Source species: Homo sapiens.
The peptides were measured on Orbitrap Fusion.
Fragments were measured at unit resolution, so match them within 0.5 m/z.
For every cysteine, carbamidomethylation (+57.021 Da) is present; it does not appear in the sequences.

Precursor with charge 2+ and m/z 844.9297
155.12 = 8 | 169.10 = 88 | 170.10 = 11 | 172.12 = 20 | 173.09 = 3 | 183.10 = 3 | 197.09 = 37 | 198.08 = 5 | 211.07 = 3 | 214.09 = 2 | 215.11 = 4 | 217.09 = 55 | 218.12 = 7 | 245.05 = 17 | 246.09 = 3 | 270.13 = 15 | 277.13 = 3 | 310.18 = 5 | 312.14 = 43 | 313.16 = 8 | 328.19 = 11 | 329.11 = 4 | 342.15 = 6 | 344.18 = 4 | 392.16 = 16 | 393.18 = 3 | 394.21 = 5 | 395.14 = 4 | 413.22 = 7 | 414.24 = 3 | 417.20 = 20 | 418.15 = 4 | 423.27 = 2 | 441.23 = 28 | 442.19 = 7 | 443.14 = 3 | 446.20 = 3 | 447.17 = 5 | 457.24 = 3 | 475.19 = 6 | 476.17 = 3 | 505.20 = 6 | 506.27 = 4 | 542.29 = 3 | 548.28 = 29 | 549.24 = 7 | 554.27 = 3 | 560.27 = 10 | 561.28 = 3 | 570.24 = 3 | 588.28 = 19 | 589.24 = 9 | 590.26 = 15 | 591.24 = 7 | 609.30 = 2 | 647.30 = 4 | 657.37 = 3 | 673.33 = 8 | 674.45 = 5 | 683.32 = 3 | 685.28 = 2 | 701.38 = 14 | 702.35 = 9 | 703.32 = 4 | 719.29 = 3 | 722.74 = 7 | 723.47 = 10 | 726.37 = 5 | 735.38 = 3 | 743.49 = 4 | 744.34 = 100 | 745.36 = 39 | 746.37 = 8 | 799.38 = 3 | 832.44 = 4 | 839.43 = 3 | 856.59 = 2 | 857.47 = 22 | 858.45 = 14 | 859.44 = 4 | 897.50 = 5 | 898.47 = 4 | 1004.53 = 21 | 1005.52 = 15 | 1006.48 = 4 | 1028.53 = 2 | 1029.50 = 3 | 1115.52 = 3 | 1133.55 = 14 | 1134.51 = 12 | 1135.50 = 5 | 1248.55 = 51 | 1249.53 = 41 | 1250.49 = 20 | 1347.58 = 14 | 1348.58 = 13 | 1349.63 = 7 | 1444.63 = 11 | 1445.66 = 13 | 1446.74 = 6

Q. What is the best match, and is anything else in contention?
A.
- MLPVDEFLPVMFDK[Label:13C(6)15N(2)] (very strong)

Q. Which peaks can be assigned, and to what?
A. y1 (155.12), y2 (270.13), y3 (417.20), y4 (548.28), y5 (647.30), y6 (744.34), y7 (857.47), y8 (1004.53), y9 (1133.55), y10 (1248.55), y11 (1347.58), y12 (1444.63), b2 (245.05), b3 (342.15), b4 (441.23), b6 (685.28), b7 (832.44), y6-18 (726.37), y7-18 (839.43), y9-18 (1115.52), b4-18 (423.27), a2 (217.09), a4 (413.22), a6 (657.37), y3 isotope (418.15), b4 isotope (442.19), y4 isotope (549.24), y6 isotope (745.36), y7 isotope (858.45), y8 isotope (1005.52), y9 isotope (1134.51), y10 isotope (1249.53), y11 isotope (1348.58)

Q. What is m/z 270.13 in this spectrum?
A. For m/z 270.13, the assignment is y2: the last 2 residues (DK), charge 1+.

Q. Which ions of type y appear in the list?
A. y1, y2, y3, y4, y5, y6, y7, y8, y9, y10, y11 and y12.

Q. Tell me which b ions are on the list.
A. b2, b3, b4, b6 and b7.